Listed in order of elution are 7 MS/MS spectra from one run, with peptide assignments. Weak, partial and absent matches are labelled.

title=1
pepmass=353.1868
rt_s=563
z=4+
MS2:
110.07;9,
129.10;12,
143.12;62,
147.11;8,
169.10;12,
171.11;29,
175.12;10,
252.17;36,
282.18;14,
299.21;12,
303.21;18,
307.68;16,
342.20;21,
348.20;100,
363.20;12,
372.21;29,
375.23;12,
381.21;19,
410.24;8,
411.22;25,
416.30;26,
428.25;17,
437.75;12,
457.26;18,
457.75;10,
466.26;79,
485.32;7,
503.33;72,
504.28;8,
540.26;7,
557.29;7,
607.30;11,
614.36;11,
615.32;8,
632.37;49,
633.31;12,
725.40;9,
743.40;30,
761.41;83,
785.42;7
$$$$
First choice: VPHC[Carbamidomethyl]VPISAHHR, probability 0.60
Measured neutral mass: 1408.718 Da
Identified fragments:
| m/z | ion |
|---|---|
| 110.07 | H immonium |
| 175.12 | y1 |
| 607.30 | y5 |
| 785.42 | b7-H2O |
Probable second peptide in the scan: KGIEESLRK (3+), giving y1 147.11, b3 299.21, y2 303.21, y3 416.30, b4 428.25, y4 503.33, b5 557.29, y5 632.37, y6 761.41

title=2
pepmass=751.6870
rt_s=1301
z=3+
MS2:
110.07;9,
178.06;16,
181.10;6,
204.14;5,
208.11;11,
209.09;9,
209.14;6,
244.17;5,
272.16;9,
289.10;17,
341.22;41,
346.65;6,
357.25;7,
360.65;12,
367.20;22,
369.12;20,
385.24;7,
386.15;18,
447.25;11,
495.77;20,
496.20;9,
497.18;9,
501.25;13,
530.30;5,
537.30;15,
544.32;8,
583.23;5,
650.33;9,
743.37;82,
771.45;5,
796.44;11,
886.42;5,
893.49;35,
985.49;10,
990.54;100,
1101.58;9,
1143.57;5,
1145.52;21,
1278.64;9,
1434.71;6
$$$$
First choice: HVDC[Carbamidomethyl]AHVYQNEEQVGQAIR, probability 0.90
Modifications: carbamidomethylation on C4 | Monoisotopic mass: 2252.0393 Da | Matched intensity: 9% | Organism: Bos taurus | Measured neutral mass: 2252.039 Da | Residues the ladder does not order: H1-A5, Y8-Q9, N10-E12, Q13-V14, G15-R19
Identified fragments:
| m/z | ion |
|---|---|
| 110.07 | H immonium |
| 209.14 | a2 |
| 360.65 | b6(2+) |
| 544.32 | y5 |
| 583.23 | b5 |
| 771.45 | y7 |
| 1143.57 | y10 |
| 1434.71 | y12 |
Probable second peptide in the scan: QPC[Carbamidomethyl]QPPPVVC[Carbamidomethyl]PPK (2+), giving y2 244.17, y3 341.22, b3 386.15, y4 501.25, y7 796.44, y8 893.49, y9 990.54, y11 1278.64

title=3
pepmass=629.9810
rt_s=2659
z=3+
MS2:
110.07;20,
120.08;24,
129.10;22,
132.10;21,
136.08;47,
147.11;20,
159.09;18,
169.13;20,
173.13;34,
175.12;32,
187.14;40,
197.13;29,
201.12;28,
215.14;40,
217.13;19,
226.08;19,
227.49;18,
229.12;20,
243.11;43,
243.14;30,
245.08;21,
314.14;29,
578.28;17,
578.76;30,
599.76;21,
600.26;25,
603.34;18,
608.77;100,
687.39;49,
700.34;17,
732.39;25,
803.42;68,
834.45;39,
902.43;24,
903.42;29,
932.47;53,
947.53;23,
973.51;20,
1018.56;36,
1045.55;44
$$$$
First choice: KSMAASGNLGHTPFIDEL, probability 0.60
Measured neutral mass: 1886.921 Da
Identified fragments:
| m/z | ion |
|---|---|
| 110.07 | H immonium |
| 120.08 | F immonium |
| 132.10 | y1 |
| 243.14 | y2-H2O |
| 578.28 | b12(2+) |
| 700.34 | b14(2+) |
Probable second peptide in the scan: LTLEAEVSELR (2+), giving y1 175.12, b2 215.14, y5 603.34, y6 732.39, y7 803.42, y8 932.47, y9 1045.55

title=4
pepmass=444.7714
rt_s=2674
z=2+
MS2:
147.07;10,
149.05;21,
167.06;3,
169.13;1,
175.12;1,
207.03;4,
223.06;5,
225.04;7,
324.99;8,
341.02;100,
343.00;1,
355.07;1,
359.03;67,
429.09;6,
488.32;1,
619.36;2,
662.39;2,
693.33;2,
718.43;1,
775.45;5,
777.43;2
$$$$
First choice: IGVMSLIR, probability 0.90
Modifications: none | Monoisotopic mass: 887.5263 Da | Matched intensity: 4% | Organism: Bos taurus | Measured neutral mass: 887.528 Da | Residues the ladder does not order: S5-I7
Identified fragments:
| m/z | ion |
|---|---|
| 175.12 | y1 |
| 488.32 | y4 |
| 619.36 | y5 |
| 718.43 | y6 |
| 775.45 | y7 |

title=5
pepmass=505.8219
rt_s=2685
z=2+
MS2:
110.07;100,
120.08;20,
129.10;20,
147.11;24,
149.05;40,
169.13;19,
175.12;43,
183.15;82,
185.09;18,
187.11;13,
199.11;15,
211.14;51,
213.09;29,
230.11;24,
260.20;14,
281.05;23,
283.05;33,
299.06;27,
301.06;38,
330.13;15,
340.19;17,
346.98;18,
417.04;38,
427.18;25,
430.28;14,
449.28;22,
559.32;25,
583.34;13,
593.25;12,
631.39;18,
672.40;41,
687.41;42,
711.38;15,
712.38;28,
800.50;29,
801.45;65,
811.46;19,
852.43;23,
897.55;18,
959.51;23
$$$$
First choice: IPLSQLLAR, probability 0.99
Modifications: none | Monoisotopic mass: 1009.6284 Da | Matched intensity: 25% | Measured neutral mass: 1009.629 Da | Residues the ladder does not order: S4-A8
Identified fragments:
| m/z | ion |
|---|---|
| 175.12 | y1 |
| 183.15 | a2 |
| 211.14 | b2 |
| 449.28 | y8(2+) |
| 687.41 | y6 |
| 800.50 | y7 |
| 897.55 | y8 |

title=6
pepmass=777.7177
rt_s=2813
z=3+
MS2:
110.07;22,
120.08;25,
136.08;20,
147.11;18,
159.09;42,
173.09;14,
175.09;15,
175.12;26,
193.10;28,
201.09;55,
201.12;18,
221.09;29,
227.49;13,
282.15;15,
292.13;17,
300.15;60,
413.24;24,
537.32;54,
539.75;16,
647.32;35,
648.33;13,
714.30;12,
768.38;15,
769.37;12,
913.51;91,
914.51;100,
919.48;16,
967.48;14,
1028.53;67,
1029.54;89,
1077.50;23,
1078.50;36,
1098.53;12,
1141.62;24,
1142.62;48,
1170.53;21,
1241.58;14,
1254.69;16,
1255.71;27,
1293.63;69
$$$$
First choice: GYIWNYGALPQTWEDPHRK, probability 0.90
Modifications: none | Monoisotopic mass: 2330.1232 Da | Matched intensity: 28% | Organism: Bos taurus | Measured neutral mass: 2330.131 Da | Residues the ladder does not order: G1-Y2, I3-L9, P10-T12, W13-D15, P16-R18
Identified fragments:
| m/z | ion |
|---|---|
| 110.07 | H immonium |
| 136.08 | Y immonium |
| 147.11 | y1 |
| 159.09 | W immonium |
| 193.10 | a2 |
| 221.09 | b2 |
| 292.13 | int. YGA |
| 537.32 | y4 |
| 647.32 | y10(2+) |
| 967.48 | y7 |
| 1293.63 | y10 |

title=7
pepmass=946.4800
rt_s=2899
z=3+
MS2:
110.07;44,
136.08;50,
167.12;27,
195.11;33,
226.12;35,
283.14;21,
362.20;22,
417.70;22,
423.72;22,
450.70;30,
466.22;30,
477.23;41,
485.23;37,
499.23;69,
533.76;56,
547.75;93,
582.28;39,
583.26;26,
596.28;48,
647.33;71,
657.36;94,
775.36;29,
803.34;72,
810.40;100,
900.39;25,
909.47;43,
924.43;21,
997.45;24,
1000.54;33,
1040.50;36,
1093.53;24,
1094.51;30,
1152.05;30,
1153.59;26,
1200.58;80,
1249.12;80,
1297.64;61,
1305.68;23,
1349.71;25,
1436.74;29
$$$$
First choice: VPAGFYVGSYVHGAMHSPSLHNLVLGK, probability 0.60
Measured neutral mass: 2836.418 Da
Identified fragments:
| m/z | ion |
|---|---|
| 110.07 | H immonium |
| 136.08 | Y immonium |

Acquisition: The sample under study is from Bos taurus. Recorded for this sample: strain: Holstein; material: rumen epithelium. Enzyme: trypsin. MS/MS on Q Exactive HF, fragmentation by HCD.